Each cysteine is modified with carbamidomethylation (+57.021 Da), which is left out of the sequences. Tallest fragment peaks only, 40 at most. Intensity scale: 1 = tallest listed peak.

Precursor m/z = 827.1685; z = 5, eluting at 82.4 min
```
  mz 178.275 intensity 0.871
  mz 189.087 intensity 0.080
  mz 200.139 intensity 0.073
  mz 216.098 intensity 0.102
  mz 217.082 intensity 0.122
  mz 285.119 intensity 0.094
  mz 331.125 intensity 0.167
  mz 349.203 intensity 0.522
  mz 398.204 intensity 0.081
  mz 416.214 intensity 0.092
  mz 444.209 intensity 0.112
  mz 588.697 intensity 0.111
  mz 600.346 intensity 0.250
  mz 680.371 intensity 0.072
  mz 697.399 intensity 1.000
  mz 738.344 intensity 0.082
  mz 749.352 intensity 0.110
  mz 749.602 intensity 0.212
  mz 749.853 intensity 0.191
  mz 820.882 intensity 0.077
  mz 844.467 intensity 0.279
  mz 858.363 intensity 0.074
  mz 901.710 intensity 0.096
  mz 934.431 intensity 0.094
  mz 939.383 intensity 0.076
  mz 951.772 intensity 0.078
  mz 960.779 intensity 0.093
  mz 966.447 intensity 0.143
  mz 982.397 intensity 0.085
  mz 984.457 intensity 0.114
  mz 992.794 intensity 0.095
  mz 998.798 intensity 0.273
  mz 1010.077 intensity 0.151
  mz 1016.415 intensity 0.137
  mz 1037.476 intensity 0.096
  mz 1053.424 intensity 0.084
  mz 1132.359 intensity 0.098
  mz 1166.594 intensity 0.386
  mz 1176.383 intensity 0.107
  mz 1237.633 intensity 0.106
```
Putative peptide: SENLMDTTMDPPSSMNDALREVVEDETELFPPNLTR with a calcium ion in place of two protons (+37.947 Da); the site is not settled 0.40 or another sequence or form 0.60
Peaks accounted for:
  600.35 y5+
  697.40 y6+
  349.20 y6++
  844.47 y7+
  217.08 b2+
  331.13 b3+
  444.21 b4+
  1176.38 b10+
  680.37 y6-NH3+
  189.09 a2+
  416.21 a4+

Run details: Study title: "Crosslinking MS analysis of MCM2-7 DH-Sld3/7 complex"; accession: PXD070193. Derived from Saccharomyces cerevisiae. Conditions of this sample: run type: fraction series; material: purified MCM2-7 double hexamer-Sld3/Sld7 protein complex; treatment: BS3 crosslinking; dose: 5 mM BS3; extract: tryptic peptides, size exclusion enriched crosslinked peptides; fraction: SEC fraction 5. For digestion, trypsin was used. The instrument in this experiment was Orbitrap Fusion Lumos.